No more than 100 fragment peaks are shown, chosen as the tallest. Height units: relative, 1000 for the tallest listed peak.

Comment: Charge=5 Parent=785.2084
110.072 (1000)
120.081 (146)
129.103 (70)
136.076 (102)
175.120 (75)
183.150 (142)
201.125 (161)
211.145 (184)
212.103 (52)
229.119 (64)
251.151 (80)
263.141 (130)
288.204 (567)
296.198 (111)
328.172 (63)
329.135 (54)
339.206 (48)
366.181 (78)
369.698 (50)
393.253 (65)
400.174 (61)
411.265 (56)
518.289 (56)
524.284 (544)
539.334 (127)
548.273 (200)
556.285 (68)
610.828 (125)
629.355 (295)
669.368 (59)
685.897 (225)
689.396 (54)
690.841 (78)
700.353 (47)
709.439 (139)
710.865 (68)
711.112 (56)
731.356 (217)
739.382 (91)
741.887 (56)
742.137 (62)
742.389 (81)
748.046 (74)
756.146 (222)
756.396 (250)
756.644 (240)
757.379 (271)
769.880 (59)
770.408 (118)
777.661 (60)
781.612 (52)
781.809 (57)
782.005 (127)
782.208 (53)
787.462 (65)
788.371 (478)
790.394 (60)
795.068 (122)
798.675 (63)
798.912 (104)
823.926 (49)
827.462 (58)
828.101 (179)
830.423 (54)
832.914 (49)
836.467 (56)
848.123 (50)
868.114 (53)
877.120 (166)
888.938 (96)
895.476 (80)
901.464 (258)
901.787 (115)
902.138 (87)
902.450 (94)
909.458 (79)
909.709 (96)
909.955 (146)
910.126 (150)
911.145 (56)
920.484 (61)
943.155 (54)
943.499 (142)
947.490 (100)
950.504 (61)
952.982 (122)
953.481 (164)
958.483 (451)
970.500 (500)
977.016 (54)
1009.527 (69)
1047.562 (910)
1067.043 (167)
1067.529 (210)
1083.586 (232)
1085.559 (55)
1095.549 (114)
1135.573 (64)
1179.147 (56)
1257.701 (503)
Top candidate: RGVENISVDIHC(cam)GEPLQIDHLVFVVHGIGPAC(cam)DLR - near certain, 99%
Calculated monoisotopic mass: 3920.9778 Da; Intensity explained: 53%; Backbone bonds with an ion: 23 of 34; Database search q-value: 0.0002; Organism: Homo sapiens; Order not shown by the fragments: R1-N5, V8-D9, G13-L16, P30-D33
Peak labels: 110.072 [imm. H]; 288.204 [y2]; 970.500 [b9]; 788.371 [y7]; 958.483 [y9]; 757.379 [b20+++]; 901.464 [y8]; 756.396 [b7]; 1083.586 [b10]; 731.356 [y6]; 548.273 [y10++]; 211.145 [internal PL]; 828.101 [b22+++]; 1067.043 [b19++]; 877.120 [b23+++]; 953.481 [b9-NH3]; 910.126 [b24+++]; 120.081 [imm. F]; 183.150 [internal PL-CO]; 782.005 [precursor-NH3^5 isotope]; 610.828 [b11++]; 952.982 [b17++]; 795.068 [b21+++]; 770.408 [y14++]; 1095.549 [y10]; 888.938 [b16++]; 739.382 [b7-NH3]; 895.476 [y16++]; 251.151 [internal IH]; 690.841 [b12++]; 366.181 [y6++]; 175.120 [y1]; 1009.527 [b18++]; 556.285 [b5]; 1135.573 [b20++]; 229.119 [internal VE]; 669.368 [b6]; 781.809 [precursor-NH3^5]; 943.155 [b25+++]; 782.208 [precursor-NH3^5 2nd isotope]; 781.612 [precursor-H2O^5]; 848.123 [y23+++]; 369.698 [b7-H2O++]; 339.206 [internal PLQ]
Probable co-eluting peptide: ISLPLPNFSSLNLR, charge 2, m/z 785.95; its peaks: 201.125 [b2]; 411.265 [b4]; 689.396 [y6]; 836.467 [y7]; 950.504 [y8]; 1047.562 [y9]; 1257.701 [y11]

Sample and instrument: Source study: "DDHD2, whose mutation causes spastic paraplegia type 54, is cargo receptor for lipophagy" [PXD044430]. Organism(s): Homo sapiens. Sample details: strain: 293T; material: cell lysate; genotype: FLAG-DDHD2 overexpression; treatment: oleic acid; extract: anti-FLAG immunoprecipitation. Peptides were generated by digestion with trypsin. Acquisition: HCD on Orbitrap Fusion Lumos.